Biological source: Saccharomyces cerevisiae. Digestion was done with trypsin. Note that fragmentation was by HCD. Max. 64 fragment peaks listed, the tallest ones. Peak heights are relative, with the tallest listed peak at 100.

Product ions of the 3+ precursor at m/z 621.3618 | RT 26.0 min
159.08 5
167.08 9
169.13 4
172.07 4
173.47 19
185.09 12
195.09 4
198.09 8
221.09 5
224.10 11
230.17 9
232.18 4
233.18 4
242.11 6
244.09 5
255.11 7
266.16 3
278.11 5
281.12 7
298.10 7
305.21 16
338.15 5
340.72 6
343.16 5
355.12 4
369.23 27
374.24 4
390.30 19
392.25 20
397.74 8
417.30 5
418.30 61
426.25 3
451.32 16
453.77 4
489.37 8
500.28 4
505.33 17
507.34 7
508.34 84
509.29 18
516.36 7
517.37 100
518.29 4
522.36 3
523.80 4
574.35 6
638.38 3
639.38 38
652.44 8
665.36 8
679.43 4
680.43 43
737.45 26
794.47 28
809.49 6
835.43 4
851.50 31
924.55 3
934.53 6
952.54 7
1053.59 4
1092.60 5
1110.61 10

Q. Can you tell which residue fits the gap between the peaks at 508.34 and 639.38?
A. Measured gap 131.04 versus residue mass 131.04: a match to methionine (M).

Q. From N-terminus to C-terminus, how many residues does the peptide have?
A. Its length is 13 residues.

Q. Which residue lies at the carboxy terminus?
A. The residue is lysine (K).

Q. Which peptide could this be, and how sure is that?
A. [iTRAQ8plex]-LVYGGGTTGLMGK[iTRAQ8plex] - near certain

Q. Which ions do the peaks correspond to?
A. int GT (159.08), int GGG (172.07), int YG (221.09), int YGG (278.11), tag ion (305.21), a1 (390.30), b1 (418.30), y1 (451.32), a2 (489.37), y2 (508.34), b2 (517.37), y3 (639.38), a3 (652.44), b3 (680.43), b4 (737.45), b5 (794.47), y5 (809.49), b6 (851.50), a7 (924.55), b7-18 (934.53), b7 (952.54), b8 (1053.59), b9-18 (1092.60), b9 (1110.61)

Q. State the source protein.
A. LOG family protein YJL055W (YJL055W, P47044), residues 53 to 65.

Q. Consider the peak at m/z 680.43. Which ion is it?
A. The peak at m/z 680.43 belongs to b3, i.e. the first 3 residues (LVY), charge 1+.